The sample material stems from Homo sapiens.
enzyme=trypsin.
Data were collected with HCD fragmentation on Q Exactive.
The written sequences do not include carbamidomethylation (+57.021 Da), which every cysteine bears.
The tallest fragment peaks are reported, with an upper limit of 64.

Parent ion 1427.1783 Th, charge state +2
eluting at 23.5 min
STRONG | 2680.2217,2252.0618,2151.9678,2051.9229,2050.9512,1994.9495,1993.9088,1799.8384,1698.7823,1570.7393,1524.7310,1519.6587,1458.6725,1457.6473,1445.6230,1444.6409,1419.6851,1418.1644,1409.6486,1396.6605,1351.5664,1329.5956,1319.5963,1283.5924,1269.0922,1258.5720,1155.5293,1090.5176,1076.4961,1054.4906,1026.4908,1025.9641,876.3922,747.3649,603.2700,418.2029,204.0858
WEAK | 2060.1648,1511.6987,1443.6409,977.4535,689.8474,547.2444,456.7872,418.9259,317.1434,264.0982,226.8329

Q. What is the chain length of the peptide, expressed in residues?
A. Peptide length = 27 residues.

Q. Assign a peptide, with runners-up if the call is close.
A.
#1 SQTSQAVTGGHTQIQAGSHTETVEQDR, 99%

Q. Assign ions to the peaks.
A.
y3 +QDR	418.2029
y4 +E	547.2444
y6 +TV	747.3649
y7 +E	876.3922
y8 +T	977.4535
y11 +GSH	1258.5720
y12 +A	1329.5956
y13 +Q	1457.6473
y14 +I	1570.7393
y15 +Q	1698.7823
y16 +T	1799.8384
y18 +GH	1993.9088
y19 +G	2050.9512
y19^2+	1025.9641
y20 +T	2151.9678
y20^2+	1076.4961
y24^2+	1269.0922
y25^2+ +T	1319.5963
b3 +SQT	317.1434
b6 +SQA	603.2700
b11	1054.4906
b12 +T	1155.5293
b13 +Q	1283.5924
b14 +I	1396.6605
b15 +Q	1524.7310
b14-18^2+	689.8474
a11	1026.4908
prec-18^2+	1418.1644